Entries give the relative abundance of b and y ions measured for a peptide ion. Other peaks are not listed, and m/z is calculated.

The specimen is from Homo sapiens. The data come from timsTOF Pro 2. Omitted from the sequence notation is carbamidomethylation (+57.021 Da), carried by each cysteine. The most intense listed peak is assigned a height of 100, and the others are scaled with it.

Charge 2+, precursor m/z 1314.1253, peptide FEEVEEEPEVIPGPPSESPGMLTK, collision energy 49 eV
248.160	46 (y2)
361.245	95 (y3)
549.307	66 (y5)
634.272	87 (b5)
646.359	76 (y6)
763.314	100 (b6)
862.434	14 (y8)
892.357	12 (b7)
949.466	43 (y9)
1297.646	52 (y13)
1330.605	43 (b11)
1410.730	33 (y14)

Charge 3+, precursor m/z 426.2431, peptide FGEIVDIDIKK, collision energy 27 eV
334.140	37 (b3)
388.292	59 (y3)
503.319	64 (y4)
616.403	89 (y5)
731.430	33 (y6)
830.498	100 (y7)

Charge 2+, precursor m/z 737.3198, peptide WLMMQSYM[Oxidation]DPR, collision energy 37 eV
272.172	100 (y2)
300.171	41 (b2)
387.199	55 (y3)
431.211	86 (b3)
534.234	59 (y4)
562.252	60 (b4)
697.297	22 (y5)
777.342	26 (b6)
784.329	9 (y6)
912.388	27 (y7)
1043.428	27 (y8)
1087.441	43 (b8)
1174.469	39 (y9)

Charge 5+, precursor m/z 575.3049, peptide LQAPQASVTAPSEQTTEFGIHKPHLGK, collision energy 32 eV
317.218	55 (y3)
538.298	62 (b5)
551.330	100 (y5)
609.336	38 (b6)
631.854	58 (y11 2+)
679.425	57 (y6)
732.902	66 (y13 2+)
816.484	69 (y7)
904.968	85 (y16 2+)
967.521	67 (b10)
986.589	48 (y9)
1039.537	36 (y19 2+)
1064.573	40 (b11)